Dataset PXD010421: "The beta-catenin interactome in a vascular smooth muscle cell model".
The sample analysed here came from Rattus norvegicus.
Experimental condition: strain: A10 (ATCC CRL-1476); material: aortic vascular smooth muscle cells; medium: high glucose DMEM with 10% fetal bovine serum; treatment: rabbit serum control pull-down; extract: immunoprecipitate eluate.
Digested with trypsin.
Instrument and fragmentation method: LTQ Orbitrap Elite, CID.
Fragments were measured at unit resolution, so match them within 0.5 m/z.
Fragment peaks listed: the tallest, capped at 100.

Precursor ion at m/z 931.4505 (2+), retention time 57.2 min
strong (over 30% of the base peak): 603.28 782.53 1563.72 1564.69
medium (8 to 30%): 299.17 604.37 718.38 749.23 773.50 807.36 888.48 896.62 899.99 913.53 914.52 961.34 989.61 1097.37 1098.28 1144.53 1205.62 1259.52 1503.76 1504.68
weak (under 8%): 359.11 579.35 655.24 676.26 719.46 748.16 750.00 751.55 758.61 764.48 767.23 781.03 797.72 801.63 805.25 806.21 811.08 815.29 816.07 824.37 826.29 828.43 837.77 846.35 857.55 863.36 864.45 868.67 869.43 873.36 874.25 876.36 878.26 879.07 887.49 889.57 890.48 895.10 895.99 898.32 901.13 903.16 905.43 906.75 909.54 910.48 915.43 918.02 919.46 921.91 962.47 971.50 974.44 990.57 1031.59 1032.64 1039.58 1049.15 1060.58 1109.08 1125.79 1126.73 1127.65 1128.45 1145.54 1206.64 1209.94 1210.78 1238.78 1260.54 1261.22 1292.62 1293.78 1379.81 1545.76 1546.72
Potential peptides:
1. [+57.0215]-LQPSSSSETGLDPFPSR [highly likely]
Mods: carbamidomethylation on the N-terminus
Molecular formula: C79H124N22O30
Intensity explained: 57%
Neutral mass: 1860.886 Da
Stretches of unproven order: L1-Q2, P3-S5, S7-E8, P13-F14, P15-R17
Interpreted peaks:
299.17 b2
603.28 y5
604.37 y5+i
718.38 y6
719.46 y6+i
773.50 y15-18(2+)
782.53 y15(2+)
873.36 b8
888.48 y8
889.57 y8+i
971.50 y9-18
974.44 b9
989.61 y9
990.57 y9+i
1031.59 b10
1144.53 b11
1145.54 b11+i
1205.62 y11
1206.64 y11+i
1259.52 b12
1260.54 b12+i
1292.62 y12
1293.78 y12+i
1503.76 b14
1504.68 b14+i
1545.76 y15-18
1563.72 y15
1564.69 y15+i